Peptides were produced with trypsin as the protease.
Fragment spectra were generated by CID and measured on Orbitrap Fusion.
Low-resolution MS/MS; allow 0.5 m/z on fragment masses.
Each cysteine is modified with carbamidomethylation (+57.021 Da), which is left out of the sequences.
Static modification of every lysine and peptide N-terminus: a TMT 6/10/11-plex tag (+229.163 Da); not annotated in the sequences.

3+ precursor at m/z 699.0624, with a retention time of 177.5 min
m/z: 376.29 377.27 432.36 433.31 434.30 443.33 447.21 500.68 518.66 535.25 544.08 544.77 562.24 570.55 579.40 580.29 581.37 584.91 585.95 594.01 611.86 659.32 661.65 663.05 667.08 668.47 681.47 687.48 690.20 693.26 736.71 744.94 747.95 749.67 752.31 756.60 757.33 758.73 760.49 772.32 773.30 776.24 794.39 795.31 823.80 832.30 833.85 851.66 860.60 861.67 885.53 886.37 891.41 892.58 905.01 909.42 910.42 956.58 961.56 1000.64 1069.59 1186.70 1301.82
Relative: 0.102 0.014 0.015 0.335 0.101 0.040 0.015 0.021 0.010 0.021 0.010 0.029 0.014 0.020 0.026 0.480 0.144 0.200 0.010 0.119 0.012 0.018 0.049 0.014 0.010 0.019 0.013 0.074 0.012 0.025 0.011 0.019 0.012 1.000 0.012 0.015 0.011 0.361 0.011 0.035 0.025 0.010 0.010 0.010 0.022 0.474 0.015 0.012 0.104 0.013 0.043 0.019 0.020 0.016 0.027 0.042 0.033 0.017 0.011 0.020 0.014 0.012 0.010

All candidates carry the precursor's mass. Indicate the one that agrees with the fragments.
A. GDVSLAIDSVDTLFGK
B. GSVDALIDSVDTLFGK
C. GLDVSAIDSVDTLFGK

Answer B: GSVDALIDSVDTLFGK. b and y ions with a match: 12 for A, 14 for B and 12 for C.

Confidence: 0.99
Matched peaks:
y1	376.29
y2	433.31
y3	580.29
y6	909.42
y15^2+	905.01
b6	772.32
b7	885.53
b7^2+	443.33
b8^2+	500.68
b10^2+	594.01
b13^2+	758.73
b14^2+	832.30
b15^2+	860.60
y6-H2O	891.41
b9-H2O^2+	535.25
b10-H2O^2+	584.91
b13-H2O^2+	749.67
y1 13C	377.27
y2 13C	434.30
y3 13C	581.37
b7 13C	886.37